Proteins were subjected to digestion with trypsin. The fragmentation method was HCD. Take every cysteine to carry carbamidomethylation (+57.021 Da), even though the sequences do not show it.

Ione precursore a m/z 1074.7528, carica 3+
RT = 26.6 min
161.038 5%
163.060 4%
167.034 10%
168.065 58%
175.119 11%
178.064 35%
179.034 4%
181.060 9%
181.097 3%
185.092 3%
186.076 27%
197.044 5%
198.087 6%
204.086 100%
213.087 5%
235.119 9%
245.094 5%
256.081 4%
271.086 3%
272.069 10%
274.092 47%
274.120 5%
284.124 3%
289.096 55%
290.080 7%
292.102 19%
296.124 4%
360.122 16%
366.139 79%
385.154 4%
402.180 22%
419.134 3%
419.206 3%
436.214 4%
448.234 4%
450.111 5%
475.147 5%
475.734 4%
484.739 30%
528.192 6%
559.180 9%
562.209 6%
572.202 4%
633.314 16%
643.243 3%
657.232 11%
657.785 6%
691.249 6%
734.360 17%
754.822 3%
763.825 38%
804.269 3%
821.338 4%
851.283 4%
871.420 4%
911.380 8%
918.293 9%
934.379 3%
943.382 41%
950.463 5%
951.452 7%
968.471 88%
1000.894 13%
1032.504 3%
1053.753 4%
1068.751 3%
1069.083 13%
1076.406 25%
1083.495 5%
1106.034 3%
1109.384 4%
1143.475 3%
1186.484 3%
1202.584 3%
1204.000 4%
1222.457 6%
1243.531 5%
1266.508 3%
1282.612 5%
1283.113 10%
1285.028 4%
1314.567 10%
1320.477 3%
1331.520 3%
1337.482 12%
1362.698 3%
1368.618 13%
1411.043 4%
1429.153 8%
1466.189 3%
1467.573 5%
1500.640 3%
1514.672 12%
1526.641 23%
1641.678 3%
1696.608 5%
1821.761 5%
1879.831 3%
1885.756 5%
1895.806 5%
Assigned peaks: 175.119: y1+, 448.234: y3+, 633.314: y5+, 734.360: y6+, 871.420: y7+, 436.214: y7++, 968.471: y8+, 484.739: y8++, 1083.495: y9+, 1243.531: y10+, 1314.567: y11+, 657.785: y11++, 1526.641: y13+, 763.825: y13++, 1641.678: y14+, 821.338: y14++, 1885.756: y16+, 943.382: y16++, 1000.894: y17++, 1186.484: y21++, 1266.508: y22++, 1411.043: y24++, 1467.573: y25++, 289.096: b2+, 402.180: b3+, 562.209: b4+, 691.249: b5+, 851.283: b6+, 1109.384: b9+, 1222.457: b10+, 1337.482: b11+, 1696.608: b14+, 950.463: y8-H2O+, 951.452: y8-NH3+, 475.734: y8-H2O++, 754.822: y13-H2O++, 1821.761: y16-CH4SO+, 911.380: y16-CH4SO++, 934.379: y16-H2O++, 271.086: b2-H2O+, 272.069: b2-NH3+, 385.154: b3-NH3+, 1320.477: b11-NH3+, 1068.751: precursor-H2O+++, 1069.083: precursor-NH3+++, 185.092: internal DP-CO, 213.087: internal DP, 235.119: internal PH, 245.094: internal PM[Oxidation], 274.120: internal LC, 284.124: internal PDA, 290.080: internal CE, 360.122: internal DPM[Oxidation], 419.134: internal CSGN, 450.111: internal CEC, 475.147: internal DPM[Oxidation]D, 559.180: internal PDACD, 572.202: internal PM[Oxidation]DPD
Peptide call: CQLCECSGNIDPM[Oxidation]DPDACDPHTGQCLR [0.99]
PTMs: oxidation on M13; Formula: C124H196N40O49S6; Precursor error: -1.0 ppm; Explained intensity: 52%; Residues the ladder does not order: C1-Q2, S7-N9, P12-M13, P15-D16, G23-Q24, C25-L26